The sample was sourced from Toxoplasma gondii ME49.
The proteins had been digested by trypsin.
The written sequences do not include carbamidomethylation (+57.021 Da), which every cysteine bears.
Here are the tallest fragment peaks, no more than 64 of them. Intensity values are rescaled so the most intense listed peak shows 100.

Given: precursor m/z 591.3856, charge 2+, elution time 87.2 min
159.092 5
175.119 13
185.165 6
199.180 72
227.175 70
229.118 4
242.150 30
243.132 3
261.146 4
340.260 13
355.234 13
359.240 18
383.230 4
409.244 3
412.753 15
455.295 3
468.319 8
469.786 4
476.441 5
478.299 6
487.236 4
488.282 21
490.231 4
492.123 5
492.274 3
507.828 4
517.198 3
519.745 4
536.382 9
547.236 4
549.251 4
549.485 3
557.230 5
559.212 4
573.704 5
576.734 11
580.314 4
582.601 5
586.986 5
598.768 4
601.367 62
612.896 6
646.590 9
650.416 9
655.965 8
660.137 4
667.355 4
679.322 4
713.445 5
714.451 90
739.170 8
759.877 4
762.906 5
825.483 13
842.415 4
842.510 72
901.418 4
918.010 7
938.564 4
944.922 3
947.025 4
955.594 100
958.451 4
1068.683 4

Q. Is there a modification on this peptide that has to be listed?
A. No, none.

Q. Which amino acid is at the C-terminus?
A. R (arginine).

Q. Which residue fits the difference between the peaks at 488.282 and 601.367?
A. Subtraction gives 113.085, which matches the residue mass of leucine or isoleucine (L/I) (113.084).

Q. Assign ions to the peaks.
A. 175.119 is y1 | 359.240 is y3 | 488.282 is y4 | 601.367 is y5 | 714.451 is y6 | 842.510 is y7 | 955.594 is y8 | 478.299 is y8^2+ | 1068.683 is y9 | 227.175 is b2 | 340.260 is b3 | 468.319 is b4 | 825.483 is y7-NH3 | 412.753 is y7-H2O^2+ | 938.564 is y8-NH3 | 469.786 is y8-NH3^2+ | 199.180 is a2 | 242.150 is internal LQ | 243.132 is internal LE | 355.234 is internal LLQ

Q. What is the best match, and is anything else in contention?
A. {"LLLQILEAIR": "99%"}

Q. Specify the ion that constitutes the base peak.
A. The ion y8 gives the peak at m/z 955.594; it corresponds to the last 8 residues (LQILEAIR), charge 1+.